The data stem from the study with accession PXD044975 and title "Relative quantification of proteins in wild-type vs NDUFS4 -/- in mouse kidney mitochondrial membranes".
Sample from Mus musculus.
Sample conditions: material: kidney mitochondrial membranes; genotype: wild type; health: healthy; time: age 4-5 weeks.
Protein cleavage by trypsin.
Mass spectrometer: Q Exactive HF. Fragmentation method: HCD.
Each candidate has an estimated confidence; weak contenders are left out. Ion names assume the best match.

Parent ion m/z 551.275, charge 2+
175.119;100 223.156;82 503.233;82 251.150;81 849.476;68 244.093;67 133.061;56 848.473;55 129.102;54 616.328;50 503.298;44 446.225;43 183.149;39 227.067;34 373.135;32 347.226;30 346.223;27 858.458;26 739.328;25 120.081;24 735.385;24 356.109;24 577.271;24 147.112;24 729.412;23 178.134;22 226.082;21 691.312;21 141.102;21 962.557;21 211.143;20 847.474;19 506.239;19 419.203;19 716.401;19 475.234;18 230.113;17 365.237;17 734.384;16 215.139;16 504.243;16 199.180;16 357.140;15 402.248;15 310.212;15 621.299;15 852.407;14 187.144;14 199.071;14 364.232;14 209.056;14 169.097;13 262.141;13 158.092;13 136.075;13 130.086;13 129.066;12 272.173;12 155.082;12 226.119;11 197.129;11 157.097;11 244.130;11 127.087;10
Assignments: y1-H2O at 129.102, y1-NH3 at 130.086, y1 at 147.112, b2-H2O at 226.082, b2-NH3 at 227.067, b2 at 244.093, y2-H2O at 244.130, y2 at 262.141, b3-NH3 at 356.109, internal GPSD at 357.140, b3 at 373.135, y4 at 446.225, y6 at 616.328, y7 at 729.412, y8 at 858.458
Best candidate: DQELLGPSDK [0.99]
Modified residues: none; Molecular formula: C46H76N12O19; Explained intensity: 26%; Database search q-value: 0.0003; Protein: MICOS complex subunit MIC13 (Micos13, Q8R404); Position in protein: 27-36; Taxon: Mus musculus; Measured neutral mass: 1100.535 Da; Residues the ladder does not order: D1-Q2, L5-G6, P7-S8